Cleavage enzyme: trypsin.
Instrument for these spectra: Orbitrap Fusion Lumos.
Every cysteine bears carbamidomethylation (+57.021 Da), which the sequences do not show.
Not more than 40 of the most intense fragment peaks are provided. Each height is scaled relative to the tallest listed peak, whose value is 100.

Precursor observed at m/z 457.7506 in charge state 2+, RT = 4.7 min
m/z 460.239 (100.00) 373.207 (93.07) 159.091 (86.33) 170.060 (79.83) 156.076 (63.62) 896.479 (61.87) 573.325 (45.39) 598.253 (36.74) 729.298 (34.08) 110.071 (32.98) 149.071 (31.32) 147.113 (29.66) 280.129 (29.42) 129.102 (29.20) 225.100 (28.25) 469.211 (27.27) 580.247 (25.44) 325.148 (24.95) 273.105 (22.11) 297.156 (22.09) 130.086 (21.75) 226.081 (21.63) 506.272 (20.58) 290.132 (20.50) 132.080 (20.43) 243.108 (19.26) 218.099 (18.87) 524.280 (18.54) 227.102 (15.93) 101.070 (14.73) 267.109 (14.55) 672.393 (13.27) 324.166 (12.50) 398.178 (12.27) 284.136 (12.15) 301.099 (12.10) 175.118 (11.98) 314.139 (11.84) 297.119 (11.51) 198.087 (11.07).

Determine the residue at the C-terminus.
K = lysine.

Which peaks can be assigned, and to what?
* 147.113 = y1 +K
* 373.207 = y3 +PE
* 460.239 = y4 +S
* 573.325 = y5 +L
* 672.393 = y6 +V
* 243.108 = b2 +QN
* 129.102 = y1-H2O
* 130.086 = y1-NH3
* 225.100 = b2-H2O
* 226.081 = b2-NH3
* 324.166 = b3-H2O
* 325.148 = b3-NH3
* 524.280 = b5-H2O
* 101.070 = a1

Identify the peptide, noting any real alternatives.
#1 QNVLSPEK (confidence 99%)